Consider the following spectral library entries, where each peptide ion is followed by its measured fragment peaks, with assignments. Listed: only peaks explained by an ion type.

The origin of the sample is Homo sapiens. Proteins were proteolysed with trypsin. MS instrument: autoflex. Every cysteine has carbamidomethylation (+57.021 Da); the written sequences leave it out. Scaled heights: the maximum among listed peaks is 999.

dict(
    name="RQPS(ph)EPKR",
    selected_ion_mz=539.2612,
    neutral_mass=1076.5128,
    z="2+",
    mz=[400.266,451.241,490.273,529.311,530.254,530.753,580.281,598.326,678.256,695.380,793.361,805.429,903.397],
    intensity=[28,10,999,27,22,35,56,30,29,81,25,49,35],
    label=["y(3)","b(4)-H3PO4","precursor-H3PO4++","y(4)","precursor-H2O++","precursor-NH3++","b(5)-H3PO4","y(5)-H3PO4","b(5)","y(6)-H3PO4","y(6)","b(7)-H3PO4","b(7)"]
)
ID confidence: 99%